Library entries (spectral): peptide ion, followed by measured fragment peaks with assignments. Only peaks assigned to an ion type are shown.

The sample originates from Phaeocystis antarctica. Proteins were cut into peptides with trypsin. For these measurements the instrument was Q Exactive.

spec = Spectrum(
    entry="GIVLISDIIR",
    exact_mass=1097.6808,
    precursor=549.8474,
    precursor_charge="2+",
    peak_list=[(86.097,100,"imm L/I"),(143.118,47,"a2"),(171.112,44,"b2"),(270.181,34,"b3"),(716.429,33,"y6"),(603.345,32,"y5"),(829.514,25,"y7"),(175.119,23,"y1"),(185.164,16,"int IV-CO"),(401.286,15,"y3"),(213.159,11,"int IV"),(928.587,10,"y8"),(199.180,8,"int LI-CO"),(173.128,8,"int IS-CO"),(201.124,8,"int IS"),(516.313,7,"y4"),(158.092,5,"y1-NH3"),(383.265,5,"b4"),(316.149,5,"int ISD"),(288.201,4,"y2"),(429.233,4,"int LISD"),(112.087,4,"imm R-NH3"),(227.175,3,"int LI"),(229.118,2,"int DI"),(355.270,2,"a4"),(183.112,1,"int IS-H2O"),(203.066,1,"int SD"),(88.040,1,"imm D"),(175.071,1,"int SD-CO")]
)
Confidence: 0.99

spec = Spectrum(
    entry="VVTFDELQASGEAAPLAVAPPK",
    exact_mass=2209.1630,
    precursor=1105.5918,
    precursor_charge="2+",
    peak_list=[(341.218,100,"y3"),(1207.670,37,"y13"),(412.256,34,"y4"),(792.497,26,"y8"),(1278.705,23,"y14"),(244.166,21,"y2"),(1120.640,15,"y12"),(364.150,14,"int TFD"),(1406.772,14,"y15"),(282.181,13,"b3-H2O"),(934.572,12,"y10"),(358.161,10,"int DEL"),(863.543,10,"y9"),(1519.848,10,"y16"),(452.286,10,"int PLAVA"),(493.194,10,"int TFDE"),(199.144,9,"b2"),(245.077,8,"int DE"),(300.192,7,"b3"),(691.332,7,"b6"),(505.231,7,"int FDEL"),(673.320,6,"b6-H2O"),(1390.737,6,"y15-NH3 M+1"),(249.124,4,"int TF"),(1389.741,4,"y15-NH3"),(381.250,4,"int PLAV"),(353.219,4,"int AAPL"),(263.103,4,"int FD"),(392.144,3,"int FDE"),(511.325,3,"y5"),(242.150,3,"int LQ"),(1003.514,3,"b9"),(323.207,3,"y3-H2O"),(171.149,3,"a2"),(221.129,3,"int TF-CO"),(1347.631,3,"b13"),(463.222,3,"int VTFD"),(169.097,3,"int AP"),(183.149,3,"int PL-CO"),(804.416,3,"b7"),(582.364,2,"y6"),(201.123,2,"int VT"),(201.088,2,"int EA"),(187.071,2,"int GE"),(226.154,2,"y2-H2O"),(211.144,2,"int PL")]
)
Confidence: 0.99

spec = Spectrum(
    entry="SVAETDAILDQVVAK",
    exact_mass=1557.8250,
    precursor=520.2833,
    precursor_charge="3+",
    peak_list=[(129.102,100,"y1-H2O"),(159.113,83,"y3++"),(659.373,63,"y6"),(772.456,57,"y7"),(147.113,50,"y1"),(218.149,40,"y2"),(130.086,38,"y1-NH3"),(201.123,37,"y2-NH3"),(343.161,32,"int DQV"),(187.108,29,"b2"),(317.218,28,"y3"),(357.177,24,"int LDQ"),(258.144,23,"b3"),(300.155,15,"int VAE"),(288.118,15,"int TDA"),(298.213,15,"int AIL"),(240.134,14,"b3-H2O"),(544.344,9,"y5"),(416.288,8,"y4"),(585.250,7,"b6-H2O")]
)
Confidence: 0.99

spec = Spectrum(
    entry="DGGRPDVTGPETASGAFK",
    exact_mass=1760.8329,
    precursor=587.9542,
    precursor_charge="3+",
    peak_list=[(598.256,100,"b6"),(855.392,70,"b9"),(681.360,69,"y7"),(129.102,68,"y1-H2O"),(147.113,65,"y1"),(509.273,56,"y5"),(810.400,50,"y8"),(454.230,46,"y9++"),(294.181,42,"y2"),(697.332,40,"b7"),(907.451,39,"y9"),(445.225,36,"y9-H2O++"),(386.178,35,"b4"),(580.307,34,"y6"),(798.377,18,"b8"),(483.228,16,"b5"),(284.126,16,"int GPE"),(130.086,15,"y1-NH3"),(183.113,13,"y3++"),(422.239,12,"y4"),(827.406,12,"a9"),(216.097,9,"int ASG"),(258.146,8,"int VTG"),(145.061,8,"a2")]
)
Confidence: 0.99

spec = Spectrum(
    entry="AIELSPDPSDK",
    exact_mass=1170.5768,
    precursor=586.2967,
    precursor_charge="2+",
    peak_list=[(86.097,100,"imm L/I"),(157.133,44,"a2"),(129.102,31,"y1-H2O"),(446.224,27,"y4"),(84.081,27,"imm K-NH3"),(185.128,22,"b2"),(147.113,18,"y1"),(84.045,10,"imm E-H2O"),(314.170,9,"b3"),(658.296,9,"y6"),(745.334,8,"y7"),(130.086,5,"y1-NH3"),(858.424,4,"y8"),(102.055,4,"imm E"),(329.655,4,"y6++"),(428.216,3,"y4-H2O")]
)
Confidence: 0.99